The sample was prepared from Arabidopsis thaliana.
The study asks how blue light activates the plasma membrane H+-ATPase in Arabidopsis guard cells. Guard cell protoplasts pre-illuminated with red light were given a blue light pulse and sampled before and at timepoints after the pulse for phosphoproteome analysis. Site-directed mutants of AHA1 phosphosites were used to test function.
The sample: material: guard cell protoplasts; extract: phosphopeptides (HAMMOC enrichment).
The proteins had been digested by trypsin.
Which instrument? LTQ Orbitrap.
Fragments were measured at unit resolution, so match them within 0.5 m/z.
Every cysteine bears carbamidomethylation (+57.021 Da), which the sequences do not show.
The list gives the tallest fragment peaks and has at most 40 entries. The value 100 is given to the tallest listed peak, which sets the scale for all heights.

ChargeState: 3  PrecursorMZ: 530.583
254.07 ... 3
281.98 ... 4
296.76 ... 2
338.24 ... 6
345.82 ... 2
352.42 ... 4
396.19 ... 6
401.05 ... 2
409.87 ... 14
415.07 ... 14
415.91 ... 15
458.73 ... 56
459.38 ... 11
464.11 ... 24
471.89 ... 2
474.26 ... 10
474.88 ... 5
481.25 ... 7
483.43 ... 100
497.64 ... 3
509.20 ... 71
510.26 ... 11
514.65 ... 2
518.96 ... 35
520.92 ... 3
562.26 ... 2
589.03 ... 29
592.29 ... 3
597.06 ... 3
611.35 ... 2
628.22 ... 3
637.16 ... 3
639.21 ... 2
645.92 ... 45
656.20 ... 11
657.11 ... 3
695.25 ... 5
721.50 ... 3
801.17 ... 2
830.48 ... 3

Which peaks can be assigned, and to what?
338.24: y2, 562.26: y4, 458.73: y7 2+, 589.03: y9 2+, 645.92: y10 2+, 695.25: y11 2+, 592.29: y5-H3PO4, 296.76: y5-H3PO4 2+, 721.50: y6-H3PO4, 483.43: y8-H3PO4 2+, 597.06: y10-H3PO4 2+, 396.19: b4-H2O, 509.20: b5-H2O, 656.20: b6-H2O, 409.87: y7-H3PO4 2+ or y6 2+, 464.11: y11 3+ or y4-H3PO4, 657.11: b6-H2O isotope

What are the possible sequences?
{"EAVNIFPEKGS[Phospho]YR": "99%"}

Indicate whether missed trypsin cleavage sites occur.
After K9; 1 in total.

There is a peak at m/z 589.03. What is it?
You are looking at y9 2+ at m/z 589.03, which corresponds to the last 9 residues (IFPEKGSYR), charge 2+.

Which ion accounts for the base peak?
m/z 483.43 is identified as y8-H3PO4 2+, representing the last 8 residues (FPEKGSYR), charge 2+ after loss of phosphoric acid.

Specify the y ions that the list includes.
y2, y4, y7, y9, y10 and y11.